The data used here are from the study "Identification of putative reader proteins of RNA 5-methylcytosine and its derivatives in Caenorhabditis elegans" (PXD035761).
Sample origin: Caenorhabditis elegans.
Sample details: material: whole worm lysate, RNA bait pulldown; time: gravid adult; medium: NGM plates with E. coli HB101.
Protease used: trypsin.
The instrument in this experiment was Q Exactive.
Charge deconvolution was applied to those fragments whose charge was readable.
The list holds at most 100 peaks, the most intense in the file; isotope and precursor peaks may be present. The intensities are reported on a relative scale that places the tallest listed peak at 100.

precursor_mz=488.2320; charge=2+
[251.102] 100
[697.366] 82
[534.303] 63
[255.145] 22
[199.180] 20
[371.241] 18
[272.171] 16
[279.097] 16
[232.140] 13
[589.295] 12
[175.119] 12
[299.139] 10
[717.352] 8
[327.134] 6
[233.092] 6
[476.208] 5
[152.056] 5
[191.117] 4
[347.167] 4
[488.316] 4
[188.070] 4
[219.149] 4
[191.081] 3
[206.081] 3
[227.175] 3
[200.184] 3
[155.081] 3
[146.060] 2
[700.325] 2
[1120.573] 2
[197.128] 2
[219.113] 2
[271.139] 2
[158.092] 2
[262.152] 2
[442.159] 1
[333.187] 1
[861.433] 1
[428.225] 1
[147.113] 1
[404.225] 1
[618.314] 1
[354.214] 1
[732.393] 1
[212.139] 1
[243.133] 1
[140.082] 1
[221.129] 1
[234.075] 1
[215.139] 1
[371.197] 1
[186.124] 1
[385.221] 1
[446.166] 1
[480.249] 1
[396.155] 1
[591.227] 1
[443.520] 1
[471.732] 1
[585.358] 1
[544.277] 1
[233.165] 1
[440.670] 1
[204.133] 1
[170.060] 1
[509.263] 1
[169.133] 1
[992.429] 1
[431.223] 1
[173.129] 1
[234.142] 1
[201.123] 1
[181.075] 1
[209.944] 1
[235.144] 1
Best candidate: DYYYVPR (99%)
Mods: none; Theoretical neutral mass: 974.4498 Da; Precursor error: -0.3 ppm; Backbone bonds with an ion: 5 of 6; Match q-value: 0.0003; Source protein: FIP (Fungus-Induced Protein) Related (CELE_ZK813.1, Q23606); Protein positions: 98-104; Neutral mass: 974.449 Da
Annotation: 158.092 (y1-NH3) | 169.133 (int. VP-CO) | 175.119 (y1) | 197.128 (int. VP) | 251.102 (a2) | 255.145 (y2-NH3) | 272.171 (y2) | 279.097 (b2) | 299.139 (int. YY-CO) | 327.134 (int. YY) | 354.214 (y3-NH3) | 371.241 (y3) | 442.159 (b3) | 534.303 (y4) | 697.366 (y5)